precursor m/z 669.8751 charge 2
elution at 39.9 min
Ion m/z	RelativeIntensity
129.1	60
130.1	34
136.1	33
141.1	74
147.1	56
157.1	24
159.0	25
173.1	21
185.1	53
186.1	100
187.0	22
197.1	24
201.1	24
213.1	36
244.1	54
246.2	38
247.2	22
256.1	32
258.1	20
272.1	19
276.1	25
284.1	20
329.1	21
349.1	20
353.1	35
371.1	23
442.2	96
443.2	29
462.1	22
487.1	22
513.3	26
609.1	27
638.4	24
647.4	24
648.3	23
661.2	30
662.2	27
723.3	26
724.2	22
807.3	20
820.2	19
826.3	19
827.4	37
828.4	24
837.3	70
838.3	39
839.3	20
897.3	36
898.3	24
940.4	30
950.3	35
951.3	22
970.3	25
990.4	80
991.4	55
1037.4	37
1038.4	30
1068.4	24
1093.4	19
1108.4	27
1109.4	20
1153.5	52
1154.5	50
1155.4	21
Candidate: [Carbamidomethyl]-KYYSNLAPVVK (possible, 50%); or K[Carbamidomethyl]YYSNLAPVVK (possible, 40%)
Same sequence; the site is what is uncertain.
Protein: Failed axon connections protein (A0A913XQ18) | Location: 179-189 | Organism: Exaiptasia diaphana
Fragment matches for the leading candidate: y1 147.1; y2 246.2; y4 442.2; y5 513.3; y8 827.4; y9 990.4; y10 1153.5; b1 186.1; b2 349.1; b6 826.3; b7 897.3; b9 1093.4; imm(Y) 136.1; y4 13C 443.2; y8 13C 828.4; b7 13C 898.3; y9 13C 991.4

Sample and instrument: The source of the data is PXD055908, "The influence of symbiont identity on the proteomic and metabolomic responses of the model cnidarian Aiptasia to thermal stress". The sample was sourced from Exaiptasia diaphana. Sample details: material: host tissue fraction (symbionts removed). Digestion of the proteins employed trypsin. Instrument: Orbitrap Fusion Lumos (fragmentation by HCD). Fragment tolerance: 0.5 m/z.